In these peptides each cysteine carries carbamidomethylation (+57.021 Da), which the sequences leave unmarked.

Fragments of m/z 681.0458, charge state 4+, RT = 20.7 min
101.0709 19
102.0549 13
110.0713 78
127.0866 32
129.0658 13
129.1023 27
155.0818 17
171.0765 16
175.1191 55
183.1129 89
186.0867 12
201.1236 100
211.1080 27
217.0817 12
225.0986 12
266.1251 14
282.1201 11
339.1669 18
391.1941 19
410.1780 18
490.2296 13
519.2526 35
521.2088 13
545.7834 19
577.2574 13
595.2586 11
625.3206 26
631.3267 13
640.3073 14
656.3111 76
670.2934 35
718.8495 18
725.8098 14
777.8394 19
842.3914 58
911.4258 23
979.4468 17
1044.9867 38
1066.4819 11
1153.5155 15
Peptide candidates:
1. EVQGSHQGQTDSQGQ[Deamidated]SSHWHQTDR (confidence 85%)
Modifications: deamidation on Q15 | Calculated mass: 2720.1560 Da | Precursor error: -0.7 ppm | Share of listed intensity explained: 66% | Backbone bonds with an ion: 10 of 23 | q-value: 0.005 | Organism: Mus musculus | Measured neutral mass: 2720.154 Da
Explained peaks: 101.0709 [Q immonium] | 102.0549 [a1+] | 110.0713 [H immonium] | 175.1191 [y1+] | 186.0867 [internal QG] | 201.1236 [a2+] | 211.1080 [b2-H2O+] | 217.0817 [internal TD] | 225.0986 [internal SH] | 266.1251 [internal HQ] | 282.1201 [internal GSH] | 339.1669 [b3-H2O+] | 391.1941 [y3+] | 410.1780 [internal QGSH] | 490.2296 [y7++] | 519.2526 [y4+] | 577.2574 [y9++] | 656.3111 [y5+] | 670.2934 [y11++] | 725.8098 [y12-NH3++] | 777.8394 [y13++] | 842.3914 [y6+] | 979.4468 [y7+] | 1066.4819 [y8+] | 1153.5155 [y9+]

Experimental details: Sample from Mus musculus. Conditions of this sample: material: stomach. Proteins were digested with trypsin. The mass spectrometer used for acquisition was LTQ Orbitrap Velos.